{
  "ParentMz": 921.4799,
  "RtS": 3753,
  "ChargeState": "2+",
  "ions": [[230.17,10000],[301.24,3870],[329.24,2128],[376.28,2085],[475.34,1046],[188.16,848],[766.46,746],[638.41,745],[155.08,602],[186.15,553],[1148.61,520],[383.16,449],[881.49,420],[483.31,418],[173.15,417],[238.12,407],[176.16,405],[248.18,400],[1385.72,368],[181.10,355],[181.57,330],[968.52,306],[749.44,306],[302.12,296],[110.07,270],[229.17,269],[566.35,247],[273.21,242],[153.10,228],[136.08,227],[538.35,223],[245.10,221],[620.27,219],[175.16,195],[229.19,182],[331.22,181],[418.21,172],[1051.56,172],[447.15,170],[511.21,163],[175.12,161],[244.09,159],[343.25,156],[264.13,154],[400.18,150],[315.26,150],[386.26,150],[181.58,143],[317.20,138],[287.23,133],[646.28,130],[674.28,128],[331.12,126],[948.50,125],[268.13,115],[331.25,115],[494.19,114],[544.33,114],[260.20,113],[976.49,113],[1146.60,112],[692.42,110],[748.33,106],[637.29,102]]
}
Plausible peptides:
  (tmt)-VPGM(ox)PM(ox)SDQYVK(tmt) (firm)
Chemical formula: C75[13C]8H134N16[15N]2O24S2
Bonds covered: 8 of 11
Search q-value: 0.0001
Source protein: AP-3 complex subunit delta-1 (Ap3d1, O54774)
Position in protein: 715-726
Organism: Mus musculus
Annotated peaks:
ion	m/z
imm(Y)	136.08
cleaved tag	230.17
a(1)	301.24
int. PGM(ox)	302.12
b(1)	329.24
int. SDQ	331.12
y(1)	376.28
int. PM(ox)SD	447.15
y(2)	475.34
b(3)	483.31
int. SDQY	494.19
b(4)-64	566.35
y(3)	638.41
y(4)-17	749.44
y(4)	766.46
y(5)	881.49
y(6)	968.52
y(7)-64	1051.56
y(8)-64	1148.61

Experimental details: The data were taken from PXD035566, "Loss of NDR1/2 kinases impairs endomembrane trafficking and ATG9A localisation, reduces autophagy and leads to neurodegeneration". The analysed material came from Mus musculus. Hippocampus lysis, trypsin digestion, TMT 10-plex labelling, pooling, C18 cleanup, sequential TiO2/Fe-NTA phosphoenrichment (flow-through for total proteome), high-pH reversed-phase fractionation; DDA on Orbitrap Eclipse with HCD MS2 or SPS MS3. Sample details: strain: C57BL/6J background; material: hippocampus; time: postnatal day 20; extract: total proteome (phospho-enrichment flow-through), high-pH reversed-phase fraction; tmt mix: 5 control and 5 Ndr1/2 double knockout hippocampi; fraction: high-pH fraction 4. Proteolytic enzyme: trypsin. Note that the data were acquired on Orbitrap Eclipse with HCD fragmentation.